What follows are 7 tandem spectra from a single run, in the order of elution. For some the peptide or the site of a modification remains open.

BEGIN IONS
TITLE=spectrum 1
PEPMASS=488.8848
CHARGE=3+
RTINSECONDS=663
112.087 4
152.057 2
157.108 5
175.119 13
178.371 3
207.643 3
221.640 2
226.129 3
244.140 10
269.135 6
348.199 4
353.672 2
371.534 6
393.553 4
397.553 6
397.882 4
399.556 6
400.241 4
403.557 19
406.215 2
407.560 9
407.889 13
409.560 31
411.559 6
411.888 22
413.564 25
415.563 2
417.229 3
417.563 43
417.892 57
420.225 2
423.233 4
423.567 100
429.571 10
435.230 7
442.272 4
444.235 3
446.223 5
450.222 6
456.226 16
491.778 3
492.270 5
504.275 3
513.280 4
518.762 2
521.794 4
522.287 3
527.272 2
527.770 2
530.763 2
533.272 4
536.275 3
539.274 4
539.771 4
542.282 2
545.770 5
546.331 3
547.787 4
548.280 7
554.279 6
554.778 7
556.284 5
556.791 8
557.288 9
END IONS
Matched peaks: 175.119 is y1 +R, 442.272 is b1 +[+304.2071]-H, 221.640 is b1++, 157.108 is y1-H2O, 244.140 is y2-H3PO4, 400.241 is y3-H3PO4, 435.230 is b5-H3PO4++, 513.280 is b6-H3PO4++, 456.226 is prec-H3PO4+++, 112.087 is imm(R-NH3)
Possible peptides:
* [+304.2071]-HS[+79.9663]SRDRS[+79.9663]R: 55%
* [+304.2071]-HSS[+79.9663]RDRS[+79.9663]R: 35%
The site of the modification is ambiguous.
From protein: Putative RNA-binding protein Luc7-like 2 (Luc7l2, Q7TNC4) | Organism: Mus musculus

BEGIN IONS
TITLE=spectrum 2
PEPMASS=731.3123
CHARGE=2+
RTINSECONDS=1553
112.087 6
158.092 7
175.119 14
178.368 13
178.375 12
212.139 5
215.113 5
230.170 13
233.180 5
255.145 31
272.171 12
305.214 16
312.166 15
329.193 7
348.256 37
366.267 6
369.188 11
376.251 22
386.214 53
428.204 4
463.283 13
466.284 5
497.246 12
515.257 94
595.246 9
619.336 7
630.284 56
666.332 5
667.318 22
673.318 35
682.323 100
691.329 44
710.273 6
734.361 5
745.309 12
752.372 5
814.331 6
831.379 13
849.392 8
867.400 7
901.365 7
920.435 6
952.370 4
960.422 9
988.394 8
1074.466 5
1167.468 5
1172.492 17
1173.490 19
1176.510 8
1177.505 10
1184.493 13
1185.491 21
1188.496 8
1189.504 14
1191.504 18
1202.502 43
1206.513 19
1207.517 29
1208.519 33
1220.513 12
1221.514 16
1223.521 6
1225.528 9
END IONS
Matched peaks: 175.119 is y1 +R, 272.171 is y2 +P, 329.193 is y3 +G, 386.214 is y4 +G, 515.257 is y5 +E, 630.284 is y6 +D, 745.309 is y7 +D, 376.251 is b1 +[+304.2071]-A, 463.283 is b2 +S, 158.092 is y1-NH3, 255.145 is y2-NH3, 312.166 is y3-NH3, 369.188 is y4-NH3, 497.246 is y5-H2O, 901.365 is y9-H3PO4, 988.394 is y10-H3PO4, 619.336 is b4-H3PO4, 734.361 is b5-H3PO4, 814.331 is b5-H2O, 849.392 is b6-H3PO4, 348.256 is a1, 682.323 is prec-H3PO4++, 112.087 is imm(R-NH3), 305.214 is intact tag
Possible peptides:
* [+304.2071]-ASSS[+79.9663]DDEGGPR: 85%
* [+304.2071]-ASS[+79.9663]SDDEGGPR: 10%
The site of the modification is ambiguous.
Mods: a TMTpro tag on the N-terminus and phosphorylation on S4 | Calculated mass: 1460.6105 Da | Intensity explained: 51% | Bonds covered: 9 of 10 | From protein: A-kinase anchor protein 12 (Akap12, Q9WTQ5) | Organism: Mus musculus

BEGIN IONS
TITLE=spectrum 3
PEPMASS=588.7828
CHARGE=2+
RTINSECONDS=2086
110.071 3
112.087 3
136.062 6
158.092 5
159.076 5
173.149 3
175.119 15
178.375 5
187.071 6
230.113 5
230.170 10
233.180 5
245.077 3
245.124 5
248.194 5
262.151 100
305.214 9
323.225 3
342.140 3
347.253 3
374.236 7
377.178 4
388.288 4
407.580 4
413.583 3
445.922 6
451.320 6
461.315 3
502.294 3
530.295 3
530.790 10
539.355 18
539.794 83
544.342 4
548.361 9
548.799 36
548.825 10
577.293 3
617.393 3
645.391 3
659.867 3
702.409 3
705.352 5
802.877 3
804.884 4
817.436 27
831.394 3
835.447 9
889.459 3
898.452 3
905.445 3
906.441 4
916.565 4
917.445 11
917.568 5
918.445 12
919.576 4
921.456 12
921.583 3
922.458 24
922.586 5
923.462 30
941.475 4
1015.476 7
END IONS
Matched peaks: 175.119 is y1 +R, 262.151 is y2 +S, 377.178 is y3 +D, 577.293 is y5 +SL, 705.352 is y6 +Q, 158.092 is y1-NH3, 245.124 is y2-NH3, 502.294 is b2-H3PO4, 702.409 is b4-H3PO4, 817.436 is b5-H3PO4, 539.794 is prec-H3PO4++, 112.087 is imm(R-NH3), 305.214 is intact tag
Possible peptides:
* [+304.2071]-S[+79.9663]QSLDSR: 99%
Mods: a TMTpro tag on the N-terminus and phosphorylation on S1 | Calculated mass: 1175.5508 Da | Intensity explained: 43% | Bonds covered: 5 of 6 | From protein: Cingulin (Cgn, P59242) | Organism: Mus musculus

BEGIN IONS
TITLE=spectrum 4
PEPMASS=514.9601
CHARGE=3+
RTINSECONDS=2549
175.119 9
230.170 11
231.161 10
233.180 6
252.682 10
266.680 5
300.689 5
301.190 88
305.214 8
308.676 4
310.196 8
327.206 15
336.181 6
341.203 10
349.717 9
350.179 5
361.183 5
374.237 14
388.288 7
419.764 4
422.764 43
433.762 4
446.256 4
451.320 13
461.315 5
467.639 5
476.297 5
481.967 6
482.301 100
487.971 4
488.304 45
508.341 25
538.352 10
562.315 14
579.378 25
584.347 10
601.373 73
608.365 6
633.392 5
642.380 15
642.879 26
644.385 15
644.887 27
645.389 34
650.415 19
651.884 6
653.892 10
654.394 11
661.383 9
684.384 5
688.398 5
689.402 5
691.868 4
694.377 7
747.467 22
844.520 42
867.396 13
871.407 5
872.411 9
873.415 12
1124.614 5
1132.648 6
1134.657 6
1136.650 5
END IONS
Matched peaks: 451.320 is y1 +K[+304.2071], 508.341 is y2 +G, 579.378 is y3 +A, 650.415 is y4 +A, 747.467 is y5 +P, 374.237 is y5++, 844.520 is y6 +P, 422.764 is y6++, 461.315 is b1 +[+304.2071]-R, 231.161 is b1++, 266.680 is b2++ +A, 350.179 is b3++ +S[+79.9663], 633.392 is y4-NH3, 601.373 is b3-H3PO4, 301.190 is b3-H3PO4++, 349.717 is b4-H3PO4++, 433.762 is b6-H3PO4++, 482.301 is prec-H3PO4+++, 305.214 is intact tag
Possible peptides:
* [+304.2071]-RAS[+79.9663]PPAAGK[+304.2071]: 99%
Mods: a TMTpro tag on the N-terminus, phosphorylation on S3 and a TMTpro tag on K9 | Calculated mass: 1541.8576 Da | Intensity explained: 53% | Bonds covered: 8 of 8 | From protein: La-related protein 4B (Larp4b, Q6A0A2) | Organism: Mus musculus

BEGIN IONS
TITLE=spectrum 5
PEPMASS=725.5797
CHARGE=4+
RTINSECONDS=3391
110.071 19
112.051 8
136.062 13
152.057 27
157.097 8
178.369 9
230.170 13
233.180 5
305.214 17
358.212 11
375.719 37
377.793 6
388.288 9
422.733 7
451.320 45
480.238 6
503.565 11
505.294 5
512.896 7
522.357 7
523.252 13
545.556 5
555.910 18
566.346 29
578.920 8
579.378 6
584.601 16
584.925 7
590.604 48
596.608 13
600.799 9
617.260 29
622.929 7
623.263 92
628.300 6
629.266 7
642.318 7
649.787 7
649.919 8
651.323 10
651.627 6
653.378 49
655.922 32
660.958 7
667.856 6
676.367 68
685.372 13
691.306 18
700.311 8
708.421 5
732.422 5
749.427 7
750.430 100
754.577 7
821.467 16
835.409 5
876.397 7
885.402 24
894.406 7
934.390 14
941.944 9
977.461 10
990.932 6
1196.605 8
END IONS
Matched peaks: 451.320 is y1 +K[+304.2071], 566.346 is y2 +D, 653.378 is y3 +S, 750.430 is y4 +P, 375.719 is y4++, 821.467 is y5 +A, 545.556 is b11+++, 655.922 is b14+++ +ESD, 732.422 is y4-H2O, 358.212 is b4-H3PO4++, 422.733 is b5-H3PO4++, 649.787 is b9-H3PO4++, 700.311 is b10-H3PO4++, 934.390 is b14-H3PO4++, 990.932 is b15-H3PO4++, 110.071 is imm(H), 305.214 is intact tag
Possible peptides:
* [+304.2071]-QRGS[+79.9663]ETGS[+79.9663]ETHESDLAPSDK[+304.2071]: 60%
* [+304.2071]-QRGS[+79.9663]ET[+79.9663]GSETHESDLAPSDK[+304.2071]: 35%
The site of the modification is ambiguous.
From protein: Protein PRRC2A (Prrc2a, Q7TSC1) | Organism: Mus musculus

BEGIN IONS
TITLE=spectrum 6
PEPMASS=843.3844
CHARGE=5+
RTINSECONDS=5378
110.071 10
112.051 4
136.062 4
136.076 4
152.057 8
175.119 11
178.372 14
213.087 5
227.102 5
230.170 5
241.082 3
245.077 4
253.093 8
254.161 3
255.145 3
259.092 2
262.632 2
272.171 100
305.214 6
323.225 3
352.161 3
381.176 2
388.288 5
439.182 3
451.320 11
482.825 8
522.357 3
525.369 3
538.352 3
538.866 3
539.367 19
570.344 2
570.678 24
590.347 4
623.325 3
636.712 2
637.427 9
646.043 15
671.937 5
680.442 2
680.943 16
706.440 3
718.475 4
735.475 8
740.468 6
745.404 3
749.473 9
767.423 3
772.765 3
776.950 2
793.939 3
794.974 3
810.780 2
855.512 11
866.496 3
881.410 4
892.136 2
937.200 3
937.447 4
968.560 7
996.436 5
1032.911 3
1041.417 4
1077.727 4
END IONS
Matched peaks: 175.119 is y1 +R, 272.171 is y2 +P, 262.632 is y4++ +HD, 623.325 is y5 +V, 881.410 is y7 +EE, 996.436 is y8 +D, 482.825 is b3++ +[+304.2071]-K[+304.2071]VQ, 1077.727 is b4 +I, 539.367 is b4++, 637.427 is b6++ +PV, 680.943 is b7++ +S, 749.473 is b8++ +H, 855.512 is b10++ +PD, 570.678 is b10+++, 968.560 is b12++ +PE, 646.043 is b12+++, 254.161 is y2-H2O, 255.145 is y2-NH3, 671.937 is b7-H2O++, 740.468 is b8-H2O++, 213.087 is internal PD, 227.102 is internal PE, 241.082 is internal EE-H2O, 245.077 is internal ED, 253.093 is internal HD, 259.092 is internal EE, 352.161 is internal VHD, 439.182 is internal PDPE, 110.071 is imm(H), 136.076 is imm(Y), 305.214 is intact tag
Possible peptides:
* [+304.2071]-K[+304.2071]VQIPVSHPDPEPVS[+79.9663]DNEDDS[+79.9663]YDEEVHDPR: 50%
* [+304.2071]-K[+304.2071]VQIPVSHPDPEPVS[+79.9663]DNEDDSY[+79.9663]DEEVHDPR: 25%
* [+304.2071]-K[+304.2071]VQIPVSHPDPEPVSDNEDDS[+79.9663]Y[+79.9663]DEEVHDPR: 20%
The site of the modification is ambiguous.
From protein: Tight junction protein 1 (Tjp1, P39447) | Organism: Mus musculus

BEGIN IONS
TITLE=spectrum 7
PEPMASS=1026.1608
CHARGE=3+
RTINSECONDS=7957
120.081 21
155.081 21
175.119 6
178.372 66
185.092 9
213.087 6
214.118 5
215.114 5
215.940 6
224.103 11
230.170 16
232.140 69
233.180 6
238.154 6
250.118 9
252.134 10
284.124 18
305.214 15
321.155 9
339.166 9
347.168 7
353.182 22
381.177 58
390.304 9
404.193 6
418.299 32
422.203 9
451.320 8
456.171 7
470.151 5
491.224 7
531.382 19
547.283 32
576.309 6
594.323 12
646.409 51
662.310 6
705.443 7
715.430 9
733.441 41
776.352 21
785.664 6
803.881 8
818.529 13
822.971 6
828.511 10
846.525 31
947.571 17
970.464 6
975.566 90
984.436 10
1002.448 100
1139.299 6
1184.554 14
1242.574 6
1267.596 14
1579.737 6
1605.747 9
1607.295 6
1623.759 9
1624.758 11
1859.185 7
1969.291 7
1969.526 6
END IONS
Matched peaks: 175.119 is y1 +R, 232.140 is y2 +G, 347.168 is y3 +D, 547.283 is y5 +TV, 662.310 is y6 +D, 776.352 is y7 +N, 1002.448 is y9 +PE, 418.299 is b1 +[+304.2071]-L, 531.382 is b2 +L, 646.409 is b3 +D, 733.441 is b4 +S, 846.525 is b5 +L, 975.566 is b6 +E, 215.114 is y2-NH3, 984.436 is y9-H2O, 1184.554 is y11-H3PO4, 1623.759 is y16-H3PO4, 715.430 is b4-H2O, 828.511 is b5-H2O, 390.304 is a1, 705.443 is a4, 818.529 is a5, 947.571 is a6, 155.081 is internal PG, 185.092 is internal PS, 252.134 is internal PPG, 284.124 is internal PGE, 339.166 is internal PGPS, 381.177 is internal EPPG, 456.171 is internal PEND, 305.214 is intact tag, 1624.758 is y16-H3PO4 iso1
Possible peptides:
* [+304.2071]-LLDSLEPPGEPGPSTS[+79.9663]IPENDTVDGR: 90%
Mods: a TMTpro tag on the N-terminus and phosphorylation on S16 | Calculated mass: 3075.4610 Da | Intensity explained: 70% | Bonds covered: 13 of 25 | From protein: TFG protein (Tfg, Q9Z1A1) | Organism: Mus musculus

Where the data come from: The sample was sourced from Mus musculus. Recorded for this sample: material: pancreas tissue; extract: phosphopeptide enrichment (Fe-NTA). The digesting enzyme was trypsin. Instrument = Orbitrap Fusion Lumos; fragmentation = HCD.